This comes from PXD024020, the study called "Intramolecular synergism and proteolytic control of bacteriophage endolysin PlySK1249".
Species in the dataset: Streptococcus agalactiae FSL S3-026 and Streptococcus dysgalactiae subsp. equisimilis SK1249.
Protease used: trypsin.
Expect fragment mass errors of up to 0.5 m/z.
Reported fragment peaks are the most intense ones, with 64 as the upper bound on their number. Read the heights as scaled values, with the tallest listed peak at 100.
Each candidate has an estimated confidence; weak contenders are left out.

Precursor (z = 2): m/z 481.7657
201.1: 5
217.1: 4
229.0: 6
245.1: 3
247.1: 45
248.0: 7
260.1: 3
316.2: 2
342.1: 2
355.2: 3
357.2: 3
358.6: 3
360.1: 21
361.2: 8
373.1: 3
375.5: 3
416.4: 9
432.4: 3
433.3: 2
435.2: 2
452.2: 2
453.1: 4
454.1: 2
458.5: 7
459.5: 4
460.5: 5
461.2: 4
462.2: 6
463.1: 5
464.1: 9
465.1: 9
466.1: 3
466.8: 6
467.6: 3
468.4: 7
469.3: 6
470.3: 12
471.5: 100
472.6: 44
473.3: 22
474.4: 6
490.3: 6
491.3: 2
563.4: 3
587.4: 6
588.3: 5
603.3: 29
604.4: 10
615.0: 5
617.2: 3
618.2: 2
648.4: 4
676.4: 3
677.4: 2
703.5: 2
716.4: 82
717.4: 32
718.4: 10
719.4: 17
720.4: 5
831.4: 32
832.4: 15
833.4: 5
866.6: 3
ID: KMTEIIDL
ID confidence: confident
Next best: none close
Theoretical neutral mass: 961.5154 Da; Precursor mass error: +1.5 ppm; Explained intensity: 48%; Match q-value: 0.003; Species: Streptococcus agalactiae; Residues whose order the peaks leave open: K1-M2
Fragment ions: y2 at 247.1, b2 at 260.1, y3 at 360.1, b3 at 361.2, b7++ at 416.4, a4 at 462.2, y4 at 473.3, y4 13C at 474.4, b4 at 490.3, b4 13C at 491.3, b5 at 603.3, b5 13C at 604.4, b6 at 716.4, b6 13C at 717.4, b7 at 831.4, b7 13C at 832.4